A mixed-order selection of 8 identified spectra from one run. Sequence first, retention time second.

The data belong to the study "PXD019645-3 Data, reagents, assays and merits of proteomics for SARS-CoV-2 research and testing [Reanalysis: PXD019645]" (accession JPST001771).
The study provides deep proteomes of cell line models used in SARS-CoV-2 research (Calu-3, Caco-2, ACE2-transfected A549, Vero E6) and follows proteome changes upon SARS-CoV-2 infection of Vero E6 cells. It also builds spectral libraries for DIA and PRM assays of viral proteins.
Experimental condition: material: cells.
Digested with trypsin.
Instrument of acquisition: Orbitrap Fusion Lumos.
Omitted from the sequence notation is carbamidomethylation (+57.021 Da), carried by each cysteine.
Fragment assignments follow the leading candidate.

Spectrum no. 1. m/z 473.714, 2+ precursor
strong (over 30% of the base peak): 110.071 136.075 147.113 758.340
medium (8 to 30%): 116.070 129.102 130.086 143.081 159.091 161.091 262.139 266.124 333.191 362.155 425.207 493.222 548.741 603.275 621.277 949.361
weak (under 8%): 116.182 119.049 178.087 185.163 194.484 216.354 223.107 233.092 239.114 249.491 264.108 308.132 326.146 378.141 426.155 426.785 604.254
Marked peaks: [(110.071, "H immonium"), (129.102, "y1-H2O"), (130.086, "y1-NH3"), (147.113, "y1"), (159.091, "W immonium"), (161.091, "a2"), (239.114, "internal TH"), (266.124, "internal HQ"), (308.132, "b3-H2O"), (326.146, "b3"), (333.191, "y2"), (426.155, "internal HQC"), (493.222, "y3"), (604.254, "y4-NH3"), (621.277, "y4"), (758.340, "y5")]
Peptide call: STHQCWK
Chance of being right: 99%
RT: 2.3 min

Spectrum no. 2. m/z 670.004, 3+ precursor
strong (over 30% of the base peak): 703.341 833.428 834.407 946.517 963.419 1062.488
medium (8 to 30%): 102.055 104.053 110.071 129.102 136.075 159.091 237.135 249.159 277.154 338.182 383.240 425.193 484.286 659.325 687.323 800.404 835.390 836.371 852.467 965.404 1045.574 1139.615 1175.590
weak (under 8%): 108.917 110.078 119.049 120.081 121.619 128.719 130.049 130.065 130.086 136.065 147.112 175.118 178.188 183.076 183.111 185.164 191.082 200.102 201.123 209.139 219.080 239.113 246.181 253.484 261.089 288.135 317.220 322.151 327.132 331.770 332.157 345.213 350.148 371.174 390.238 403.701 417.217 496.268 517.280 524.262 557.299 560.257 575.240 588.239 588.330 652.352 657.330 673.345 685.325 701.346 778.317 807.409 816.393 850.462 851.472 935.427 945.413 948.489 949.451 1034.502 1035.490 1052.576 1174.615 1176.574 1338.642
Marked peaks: [(102.055, "E immonium"), (104.053, "M immonium"), (110.071, "H immonium"), (120.081, "F immonium"), (129.102, "y1-H2O"), (130.086, "y1-NH3"), (136.075, "Y immonium"), (147.112, "y1"), (159.091, "W immonium"), (209.139, "internal HV-CO"), (237.135, "internal HV"), (239.113, "internal TH"), (246.181, "y2"), (249.159, "internal LY-CO"), (261.089, "internal ME"), (277.154, "internal LY"), (288.135, "internal WT"), (322.151, "internal YW-CO"), (332.157, "internal PSF"), (338.182, "internal THV"), (350.148, "internal YW"), (383.240, "y3"), (417.217, "y6++"), (425.193, "internal WTH"), (484.286, "y4"), (517.280, "b5"), (524.262, "internal WTHV"), (652.352, "y5-H2O"), (685.325, "b7-H2O"), (703.341, "b7"), (816.393, "y6-NH3"), (833.428, "y6"), (935.427, "a9"), (945.413, "b9-H2O"), (946.517, "y7"), (963.419, "b9"), (1045.574, "y8"), (1062.488, "b10"), (1174.615, "y9"), (1175.590, "b11"), (1338.642, "b12")]
Peptide call: KGPSFADMEVLYWTHVK
Chance of being right: 99%
RT: 12.4 min

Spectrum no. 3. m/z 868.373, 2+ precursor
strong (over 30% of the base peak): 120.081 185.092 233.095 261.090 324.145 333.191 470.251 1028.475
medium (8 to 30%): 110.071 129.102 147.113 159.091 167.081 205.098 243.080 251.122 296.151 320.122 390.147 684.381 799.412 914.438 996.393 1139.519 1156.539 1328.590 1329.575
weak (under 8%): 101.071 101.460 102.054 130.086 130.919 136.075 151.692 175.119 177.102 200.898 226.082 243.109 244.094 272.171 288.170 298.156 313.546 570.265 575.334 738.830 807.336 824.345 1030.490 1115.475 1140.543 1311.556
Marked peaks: [(101.071, "Q immonium"), (102.054, "a1"), (110.071, "H immonium"), (120.081, "F immonium"), (129.102, "y1-H2O"), (130.086, "y1-NH3"), (147.113, "y1"), (159.091, "W immonium"), (177.102, "internal FG-CO"), (205.098, "internal FG"), (233.095, "a2"), (243.080, "b2-H2O"), (243.109, "internal QN"), (244.094, "internal DQ"), (261.090, "b2"), (296.151, "internal HW-CO"), (320.122, "internal FGD"), (324.145, "internal HW"), (333.191, "y2"), (390.147, "b3-H2O"), (470.251, "y3"), (570.265, "y9-NH3++"), (684.381, "y5"), (799.412, "y6"), (914.438, "y7"), (1028.475, "y8"), (1139.519, "y9-NH3"), (1156.539, "y9"), (1311.556, "y11-NH3"), (1328.590, "y11")]
Peptide call: EMFGDQNDDTLHWK
Chance of being right: 99%
RT: 9.9 min

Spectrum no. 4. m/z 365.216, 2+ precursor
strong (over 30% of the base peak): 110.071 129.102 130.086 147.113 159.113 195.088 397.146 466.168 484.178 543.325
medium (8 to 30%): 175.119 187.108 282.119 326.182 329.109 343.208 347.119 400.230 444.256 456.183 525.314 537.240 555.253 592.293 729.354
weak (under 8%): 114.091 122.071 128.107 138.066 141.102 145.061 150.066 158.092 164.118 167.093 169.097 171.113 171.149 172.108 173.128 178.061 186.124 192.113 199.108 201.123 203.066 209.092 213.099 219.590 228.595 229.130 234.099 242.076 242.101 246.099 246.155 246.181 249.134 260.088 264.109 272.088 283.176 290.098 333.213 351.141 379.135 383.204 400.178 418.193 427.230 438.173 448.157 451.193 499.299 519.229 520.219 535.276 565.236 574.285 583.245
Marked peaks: [(158.092, "y1-NH3"), (159.113, "a2"), (169.097, "b2-H2O"), (175.119, "y1"), (187.108, "b2"), (229.130, "y2-NH3"), (246.155, "y2"), (326.182, "y3-NH3"), (343.208, "y3"), (427.230, "y4-NH3"), (444.256, "y4"), (525.314, "y5-H2O"), (543.325, "y5")]
Peptide call: SVVTPAR
Chance of being right: 99%
RT: 3.3 min

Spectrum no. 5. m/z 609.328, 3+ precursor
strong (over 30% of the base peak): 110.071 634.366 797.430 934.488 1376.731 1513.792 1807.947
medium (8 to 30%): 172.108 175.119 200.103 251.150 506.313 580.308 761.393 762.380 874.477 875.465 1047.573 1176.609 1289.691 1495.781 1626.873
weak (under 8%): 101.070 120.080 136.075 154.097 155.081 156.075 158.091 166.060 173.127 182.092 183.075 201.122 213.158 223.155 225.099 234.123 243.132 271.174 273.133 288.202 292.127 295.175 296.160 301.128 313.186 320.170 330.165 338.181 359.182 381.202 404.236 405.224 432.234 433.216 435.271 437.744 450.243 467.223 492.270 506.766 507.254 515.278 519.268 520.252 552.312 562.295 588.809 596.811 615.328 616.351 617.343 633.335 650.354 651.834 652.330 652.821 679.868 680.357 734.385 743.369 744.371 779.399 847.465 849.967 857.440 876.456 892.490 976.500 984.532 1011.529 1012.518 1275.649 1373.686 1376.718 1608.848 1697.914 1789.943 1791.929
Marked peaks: [(101.070, "a1"), (110.071, "H immonium"), (120.080, "F immonium"), (136.075, "Y immonium"), (158.091, "y1-NH3"), (172.108, "a2"), (173.127, "internal SL-CO"), (175.119, "y1"), (182.092, "b2-H2O"), (183.075, "b2-NH3"), (200.103, "b2"), (201.122, "internal SL"), (223.155, "internal LH-CO"), (225.099, "internal HS"), (243.132, "internal LE"), (251.150, "internal LH"), (271.174, "y2-NH3"), (273.133, "internal HY-CO"), (288.202, "y2"), (292.127, "internal YQ"), (295.175, "b3-H2O"), (296.160, "b3-NH3"), (301.128, "internal HY"), (313.186, "b3"), (320.170, "internal LHS-H2O"), (330.165, "internal SLE"), (338.181, "internal LHS"), (381.202, "b7-H2O++"), (432.234, "b4-H2O"), (433.216, "b4-NH3"), (435.271, "y3"), (437.744, "b8-H2O++"), (450.243, "b4"), (467.223, "internal HSLE"), (506.313, "y4"), (506.766, "b9-NH3++"), (515.278, "b9++"), (519.268, "b5-H2O"), (520.252, "b5-NH3"), (588.809, "y9++"), (596.811, "b10++"), (617.343, "y5-NH3"), (633.335, "b6-NH3"), (634.366, "y5"), (650.354, "b6"), (651.834, "b11-H2O++"), (652.330, "b11-NH3++"), (679.868, "y11-H2O++"), (680.357, "y11-NH3++"), (761.393, "b7-H2O"), (762.380, "b7-NH3"), (779.399, "b7"), (797.430, "y6"), (874.477, "b8-H2O"), (875.465, "b8-NH3"), (892.490, "b8"), (934.488, "y7"), (1011.529, "b9-H2O"), (1012.518, "b9-NH3"), (1047.573, "y8"), (1176.609, "y9"), (1289.691, "y10"), (1373.686, "b12-H2O"), (1376.731, "y11"), (1495.781, "y12-H2O"), (1513.792, "y12"), (1608.848, "y13-H2O"), (1626.873, "y13"), (1697.914, "y14")]
Peptide call: QALHSLELHYQAFLR
Chance of being right: 99%
RT: 10.3 min

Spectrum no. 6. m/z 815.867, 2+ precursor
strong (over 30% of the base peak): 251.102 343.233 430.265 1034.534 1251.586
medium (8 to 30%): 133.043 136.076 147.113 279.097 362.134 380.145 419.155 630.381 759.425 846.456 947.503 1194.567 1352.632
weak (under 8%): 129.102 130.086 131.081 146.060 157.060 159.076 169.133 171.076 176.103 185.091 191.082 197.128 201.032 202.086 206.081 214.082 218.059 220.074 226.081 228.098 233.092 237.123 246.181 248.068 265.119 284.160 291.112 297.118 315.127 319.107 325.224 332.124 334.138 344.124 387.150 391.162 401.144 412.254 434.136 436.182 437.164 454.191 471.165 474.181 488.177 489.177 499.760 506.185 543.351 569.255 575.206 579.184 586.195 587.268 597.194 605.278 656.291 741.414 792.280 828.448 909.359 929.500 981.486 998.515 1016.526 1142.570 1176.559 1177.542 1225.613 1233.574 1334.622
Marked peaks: [(129.102, "y1-H2O"), (130.086, "y1-NH3"), (131.081, "internal TG-CO"), (133.043, "C(cam) immonium"), (136.076, "Y immonium"), (147.113, "y1"), (159.076, "internal TG"), (169.133, "internal PV-CO"), (185.091, "internal SP"), (197.128, "internal PV"), (218.059, "internal GC"), (220.074, "internal CS-CO"), (237.123, "internal YT-CO"), (246.181, "y2"), (248.068, "internal CS"), (251.102, "a2"), (265.119, "internal YT"), (279.097, "b2"), (284.160, "internal SPV"), (319.107, "internal TGC"), (325.224, "y3-H2O"), (343.233, "y3"), (362.134, "b3-H2O"), (380.145, "b3"), (412.254, "y4-H2O"), (419.155, "b4-H2O"), (430.265, "y4"), (437.164, "b4"), (543.351, "y5"), (579.184, "b5-H2O"), (597.194, "b5"), (630.381, "y6"), (741.414, "y7-H2O"), (759.425, "y7"), (828.448, "y8-H2O"), (846.456, "y8"), (929.500, "y9-H2O"), (947.503, "y9"), (1016.526, "y10-H2O"), (1034.534, "y10"), (1176.559, "y11-H2O"), (1177.542, "y11-NH3"), (1194.567, "y11"), (1233.574, "y12-H2O"), (1251.586, "y12"), (1334.622, "y13-H2O"), (1352.632, "y13")]
Peptide call: DYTGCSTSESLSPVK
Chance of being right: 99%
RT: 8.3 min

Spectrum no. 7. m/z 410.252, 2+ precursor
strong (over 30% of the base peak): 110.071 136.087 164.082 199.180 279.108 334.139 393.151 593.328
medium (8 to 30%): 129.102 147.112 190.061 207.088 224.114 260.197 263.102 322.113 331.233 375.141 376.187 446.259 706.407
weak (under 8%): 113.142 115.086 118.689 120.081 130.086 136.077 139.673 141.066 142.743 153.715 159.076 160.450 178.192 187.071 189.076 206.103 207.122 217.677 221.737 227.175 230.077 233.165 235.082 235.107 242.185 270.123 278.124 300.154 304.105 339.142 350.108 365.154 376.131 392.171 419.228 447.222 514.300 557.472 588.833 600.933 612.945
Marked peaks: [(120.081, "F immonium"), (129.102, "y1-H2O"), (130.086, "y1-NH3"), (147.112, "y1"), (199.180, "a2"), (227.175, "b2"), (242.185, "y2-H2O"), (260.197, "y2"), (300.154, "internal DAL"), (331.233, "y3"), (334.139, "internal FDA"), (376.187, "internal IFD"), (446.259, "y4"), (447.222, "internal IFDA"), (593.328, "y5"), (706.407, "y6")]
Peptide call: IIFDALK
Chance of being right: 99%
RT: 11.3 min

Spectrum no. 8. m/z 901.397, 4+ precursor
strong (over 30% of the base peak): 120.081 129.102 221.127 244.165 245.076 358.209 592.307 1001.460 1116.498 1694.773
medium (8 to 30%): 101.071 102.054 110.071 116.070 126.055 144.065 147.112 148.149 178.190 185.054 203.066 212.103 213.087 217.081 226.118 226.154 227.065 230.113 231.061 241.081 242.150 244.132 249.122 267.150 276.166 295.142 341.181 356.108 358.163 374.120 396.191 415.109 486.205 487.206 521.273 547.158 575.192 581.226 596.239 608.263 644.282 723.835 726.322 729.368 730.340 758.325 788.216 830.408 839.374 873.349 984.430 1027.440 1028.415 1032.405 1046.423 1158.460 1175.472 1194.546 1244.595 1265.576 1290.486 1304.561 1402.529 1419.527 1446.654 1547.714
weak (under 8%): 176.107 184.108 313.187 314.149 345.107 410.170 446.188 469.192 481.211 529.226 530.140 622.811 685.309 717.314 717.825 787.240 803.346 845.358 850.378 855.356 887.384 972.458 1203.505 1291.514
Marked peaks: [(101.071, "Q immonium"), (102.054, "E immonium"), (110.071, "H immonium"), (116.070, "a1"), (120.081, "F immonium"), (129.102, "y1-H2O"), (144.065, "b1"), (147.112, "y1"), (184.108, "internal NP-CO"), (185.054, "internal SD-H2O"), (203.066, "internal SD"), (212.103, "internal NP"), (217.081, "internal ED-CO"), (221.127, "internal TF-CO"), (226.154, "y2-H2O"), (227.065, "internal ED-H2O"), (230.113, "internal QT"), (231.061, "internal DD"), (241.081, "b2-H2O"), (242.150, "internal LQ"), (244.165, "y2"), (245.076, "internal ED"), (249.122, "internal TF"), (267.150, "internal FF-CO"), (295.142, "internal FF"), (341.181, "y3-NH3"), (356.108, "b3-H2O"), (358.209, "y3"), (374.120, "b3"), (396.191, "internal TFF"), (446.188, "internal SDDK"), (486.205, "internal HAYN"), (487.206, "internal IEDE"), (521.273, "y4"), (575.192, "b5"), (592.307, "y5"), (622.811, "y11++"), (723.835, "y13++"), (729.368, "y6"), (787.240, "b7-H2O"), (788.216, "b7-NH3"), (830.408, "y7"), (839.374, "y15-NH3++"), (1001.460, "y9"), (1028.415, "b9-H2O"), (1046.423, "b9"), (1116.498, "y10"), (1158.460, "b10-NH3"), (1175.472, "b10"), (1244.595, "y11"), (1290.486, "b11"), (1402.529, "b12-NH3"), (1419.527, "b12"), (1446.654, "y13"), (1547.714, "y14"), (1694.773, "y15")]
Peptide call: [Acetyl]-TDDNSDDKIEDELQTFFTSDKDGNTHAYNPK
Chance of being right: 99%
RT: 13.6 min